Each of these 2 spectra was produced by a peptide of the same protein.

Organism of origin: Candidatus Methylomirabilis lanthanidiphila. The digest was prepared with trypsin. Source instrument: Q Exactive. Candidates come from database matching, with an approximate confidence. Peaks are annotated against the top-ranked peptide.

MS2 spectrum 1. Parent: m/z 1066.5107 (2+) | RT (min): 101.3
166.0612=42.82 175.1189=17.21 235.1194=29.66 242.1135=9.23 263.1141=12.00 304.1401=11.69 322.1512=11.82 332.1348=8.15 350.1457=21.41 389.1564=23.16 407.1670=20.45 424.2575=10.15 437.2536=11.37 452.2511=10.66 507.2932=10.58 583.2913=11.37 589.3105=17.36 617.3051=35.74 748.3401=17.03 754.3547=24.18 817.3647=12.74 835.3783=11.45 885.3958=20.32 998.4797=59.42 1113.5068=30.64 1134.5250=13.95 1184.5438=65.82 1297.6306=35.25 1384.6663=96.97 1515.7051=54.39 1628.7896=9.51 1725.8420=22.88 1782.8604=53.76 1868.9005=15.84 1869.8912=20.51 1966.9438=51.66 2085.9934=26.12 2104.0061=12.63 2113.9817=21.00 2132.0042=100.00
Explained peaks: y1 +R (175.1189); y3 +YV (437.2536); y6 +GME (754.3547); y7 +M (885.3958); y8 +L (998.4797); y9 +D (1113.5068); y10 +A (1184.5438); y11 +I (1297.6306); y12 +S (1384.6663); y13 +M (1515.7051); y14 +L (1628.7896); y15 +P (1725.8420); y16 +G (1782.8604); y17 +S (1869.8912); y18 +P (1966.9438); b1 +(fo)-H (166.0612); b2 +P (263.1141); b3 +S (350.1457); b4 +G (407.1670); b6 +PL (617.3051); b7 +M (748.3401); b8 +S (835.3783); b11 +IAD (1134.5250); b3-H2O (332.1348); b4-H2O (389.1564); b8-H2O (817.3647); a2 (235.1194); a3 (322.1512); a6 (589.3105); precursor (2132.0042); internal PSG (242.1135); internal PSGPL (452.2511); internal PSGPLM (583.2913)
Possible identities: {"(fo)-HPSGPLMSIADLMGMEYVR": 0.90}

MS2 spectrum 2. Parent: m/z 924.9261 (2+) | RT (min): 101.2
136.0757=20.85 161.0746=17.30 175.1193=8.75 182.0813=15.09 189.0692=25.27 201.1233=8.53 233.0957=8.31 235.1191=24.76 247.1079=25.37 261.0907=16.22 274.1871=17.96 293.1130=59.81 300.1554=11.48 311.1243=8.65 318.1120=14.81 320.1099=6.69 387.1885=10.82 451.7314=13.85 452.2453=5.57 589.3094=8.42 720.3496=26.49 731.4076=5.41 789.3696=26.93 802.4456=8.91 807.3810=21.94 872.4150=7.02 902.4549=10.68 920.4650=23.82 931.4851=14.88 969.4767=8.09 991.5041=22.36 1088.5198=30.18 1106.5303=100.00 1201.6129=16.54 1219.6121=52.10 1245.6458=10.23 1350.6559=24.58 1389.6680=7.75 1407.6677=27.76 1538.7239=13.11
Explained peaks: y1 +Y (182.0813); y2 +E (311.1243); b2 +HP (235.1191); b6 (589.3094); b7 +M (720.3496); b8 +S (807.3810); b9 +I (920.4650); b10 +A (991.5041); b11 +D (1106.5303); b12 +L (1219.6121); b13 +M (1350.6559); b14 +G (1407.6677); b15 +M (1538.7239); y2-H2O (293.1130); b8-H2O (789.3696); b9-H2O (902.4549); b9-H2O++ (451.7314); b11-H2O (1088.5198); b12-H2O (1201.6129); b14-H2O (1389.6680); internal MG-CO (161.0746); internal MG (189.0692); internal SI (201.1233); internal ME-CO (233.0957); internal ME (261.0907); internal IAD (300.1554); internal GME (318.1120); internal MGM (320.1099); internal SIAD (387.1885); immonium Y (136.0757)
Possible identities: {"HPSGPLMSIADLMGMEY": 0.99}

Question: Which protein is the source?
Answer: Ammonia monooxygenase (MELA_02442, A0A564ZNC4).

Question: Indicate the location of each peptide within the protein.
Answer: HPSGPLMSIADLMGMEY (168-184), HPSGPLMSIADLMGMEYVR (168-186).

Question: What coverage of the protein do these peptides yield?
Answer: 8%, that is 19 of 243 residues.